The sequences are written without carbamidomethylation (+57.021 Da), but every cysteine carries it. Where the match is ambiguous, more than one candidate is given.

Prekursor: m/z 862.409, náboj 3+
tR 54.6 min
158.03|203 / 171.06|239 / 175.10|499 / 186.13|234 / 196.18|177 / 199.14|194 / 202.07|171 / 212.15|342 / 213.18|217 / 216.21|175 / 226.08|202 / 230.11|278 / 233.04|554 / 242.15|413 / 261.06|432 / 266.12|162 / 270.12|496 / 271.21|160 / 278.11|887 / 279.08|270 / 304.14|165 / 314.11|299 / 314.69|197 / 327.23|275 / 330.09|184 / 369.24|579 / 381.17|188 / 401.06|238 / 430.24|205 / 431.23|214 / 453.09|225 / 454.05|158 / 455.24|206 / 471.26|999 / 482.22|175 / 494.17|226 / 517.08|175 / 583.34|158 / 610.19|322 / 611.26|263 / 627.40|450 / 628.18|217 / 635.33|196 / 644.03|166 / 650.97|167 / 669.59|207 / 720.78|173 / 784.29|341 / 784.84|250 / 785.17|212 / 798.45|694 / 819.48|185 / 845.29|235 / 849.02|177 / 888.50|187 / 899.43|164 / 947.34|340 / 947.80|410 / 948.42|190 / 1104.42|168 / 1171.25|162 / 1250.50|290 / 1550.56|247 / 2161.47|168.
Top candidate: YNANDNPTKQTAFSQYDRPQAR
Estimated probability: 99%
Modified residues: none | Molecular formula: C110H165N35O38 | Theoretical neutral mass: 2584.2055 Da | Matched intensity: 32% | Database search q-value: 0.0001 | Protein match: Bifunctional aldehyde-alcohol dehydrogenase AdhE (adhE, P0A9Q8) | Position in protein: 751-772 | Stretches of unproven order: Y1-N2, A3-N6, T8-K9, T11-D17, P19-A21
Peak annotations:
158.03|203 "y1-17" / 171.06|239 "n/a" / 175.10|499 "y1" / 186.13|234 "n/a" / 196.18|177 "n/a" / 199.14|194 "n/a" / 202.07|171 "n/a" / 212.15|342 "n/a" / 213.18|217 "n/a" / 216.21|175 "n/a" / 226.08|202 "n/a" / 230.11|278 "n/a" / 233.04|554 "n/a" / 242.15|413 "n/a" / 261.06|432 "b2-17" / 266.12|162 "n/a" / 270.12|496 "n/a" / 271.21|160 "n/a" / 278.11|887 "b2" / 279.08|270 "n/a" / 304.14|165 "n/a" / 314.11|299 "y5^2+" / 314.69|197 "n/a" / 327.23|275 "n/a" / 330.09|184 "n/a" / 369.24|579 "n/a" / 381.17|188 "n/a" / 401.06|238 "n/a" / 430.24|205 "n/a" / 431.23|214 "n/a" / 453.09|225 "y7^2+ or y4-18" / 454.05|158 "n/a" / 455.24|206 "n/a" / 471.26|999 "y4" / 482.22|175 "n/a" / 494.17|226 "n/a" / 517.08|175 "n/a" / 583.34|158 "n/a" / 610.19|322 "n/a" / 611.26|263 "n/a" / 627.40|450 "y5" / 628.18|217 "n/a" / 635.33|196 "n/a" / 644.03|166 "n/a" / 650.97|167 "b12-18^2+" / 669.59|207 "n/a" / 720.78|173 "y12^2+" / 784.29|341 "y13^2+" / 784.84|250 "n/a" / 785.17|212 "n/a" / 798.45|694 "n/a" / 819.48|185 "n/a" / 845.29|235 "n/a" / 849.02|177 "n/a" / 888.50|187 "y7-17" / 899.43|164 "y15^2+" / 947.34|340 "n/a" / 947.80|410 "y16^2+" / 948.42|190 "n/a" / 1104.42|168 "n/a" / 1171.25|162 "n/a" / 1250.50|290 "y10-17" / 1550.56|247 "n/a" / 2161.47|168 "n/a".

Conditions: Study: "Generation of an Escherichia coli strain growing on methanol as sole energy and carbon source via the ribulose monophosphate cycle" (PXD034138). The sample is from Escherichia coli. Sample conditions: material: cells. The digestion used trypsin. Analysis was carried out on Orbitrap Fusion Lumos. Fragment tolerance: 0.5 m/z.